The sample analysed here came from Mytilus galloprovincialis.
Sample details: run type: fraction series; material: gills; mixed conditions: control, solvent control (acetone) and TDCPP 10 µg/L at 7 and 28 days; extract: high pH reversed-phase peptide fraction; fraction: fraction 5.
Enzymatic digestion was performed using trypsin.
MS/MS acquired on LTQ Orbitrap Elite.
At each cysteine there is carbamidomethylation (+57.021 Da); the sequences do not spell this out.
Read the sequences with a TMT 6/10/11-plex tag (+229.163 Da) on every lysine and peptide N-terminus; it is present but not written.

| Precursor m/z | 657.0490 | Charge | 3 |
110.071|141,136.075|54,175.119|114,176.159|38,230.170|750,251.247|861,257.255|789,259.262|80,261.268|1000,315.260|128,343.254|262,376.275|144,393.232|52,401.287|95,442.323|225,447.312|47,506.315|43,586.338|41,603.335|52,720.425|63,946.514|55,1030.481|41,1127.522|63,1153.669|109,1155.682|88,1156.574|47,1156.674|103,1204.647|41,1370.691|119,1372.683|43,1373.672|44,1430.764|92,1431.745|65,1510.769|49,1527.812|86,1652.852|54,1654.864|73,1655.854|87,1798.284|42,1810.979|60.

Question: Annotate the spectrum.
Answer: y1 at 175.119, y3 at 401.287, y10 at 1430.764, y11 at 1527.812, b1 at 343.254, b2 at 442.323, a1 at 315.260, intact tag at 230.170

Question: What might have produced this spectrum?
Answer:
1. IVPPEGCNKDILR | 0.99

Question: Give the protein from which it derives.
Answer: Methenyltetrahydrofolate synthase domain-containing protein (MGAL_10B085656, A0A8B6HRA5), residues 108 to 120.

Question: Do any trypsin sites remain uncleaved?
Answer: 1 left uncut: after K9.